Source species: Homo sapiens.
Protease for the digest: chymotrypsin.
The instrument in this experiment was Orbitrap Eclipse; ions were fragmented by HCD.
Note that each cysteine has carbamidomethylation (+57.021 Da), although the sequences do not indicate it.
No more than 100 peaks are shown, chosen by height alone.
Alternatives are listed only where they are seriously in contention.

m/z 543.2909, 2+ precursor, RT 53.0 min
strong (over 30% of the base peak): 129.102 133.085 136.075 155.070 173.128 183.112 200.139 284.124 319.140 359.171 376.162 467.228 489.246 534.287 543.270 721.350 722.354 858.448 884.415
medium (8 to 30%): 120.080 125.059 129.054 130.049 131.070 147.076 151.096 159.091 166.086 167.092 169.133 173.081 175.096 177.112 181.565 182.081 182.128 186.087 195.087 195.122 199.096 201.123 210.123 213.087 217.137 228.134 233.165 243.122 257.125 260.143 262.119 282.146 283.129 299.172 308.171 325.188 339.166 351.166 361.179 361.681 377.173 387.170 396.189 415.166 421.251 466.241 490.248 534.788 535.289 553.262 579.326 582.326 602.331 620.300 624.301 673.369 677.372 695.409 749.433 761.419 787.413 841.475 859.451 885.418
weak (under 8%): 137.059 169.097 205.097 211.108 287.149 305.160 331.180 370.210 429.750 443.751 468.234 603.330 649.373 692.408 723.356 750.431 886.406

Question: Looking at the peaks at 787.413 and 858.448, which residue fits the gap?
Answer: A difference of 71.035 is observed; it matches alanine (A), residue mass 71.037.

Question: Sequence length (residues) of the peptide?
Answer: The peptide is 10 residues long.

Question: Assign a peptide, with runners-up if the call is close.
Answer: QVANAIIGHY, 99%

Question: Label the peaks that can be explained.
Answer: 136.075 immonium Y, 182.081 y1+, 200.139 a2+, 210.123 b2-H2O+, 211.108 b2-NH3+, 228.134 b2+, 257.125 int ANA, 282.146 b3-NH3+, 299.172 b3+, 308.171 int IGH, 319.140 y2+, 370.210 int ANAI, 376.162 y3+, 396.189 b4-NH3+, 443.751 b9-H2O++, 466.241 b5-H2O+, 467.228 b5-NH3+, 468.234 b5-NH3+ M+1, 489.246 y4+, 490.248 y4+ M+1, 534.287 precursor-H2O++, 534.788 precursor-H2O++ M+1, 535.289 precursor-H2O++ M+2, 579.326 b6-H2O+, 602.331 y5+, 603.330 y5+ M+1, 673.369 y6+, 692.408 b7-H2O+, 749.433 b8-H2O+, 750.431 b8-H2O+ M+1, 787.413 y7+, 858.448 y8+, 859.451 y8+ M+1

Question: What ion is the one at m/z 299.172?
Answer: At m/z 299.172: b3+, corresponding to the first 3 residues (QVA), charge 1+.

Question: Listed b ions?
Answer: b2 and b3.

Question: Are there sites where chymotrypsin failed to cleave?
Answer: It has none.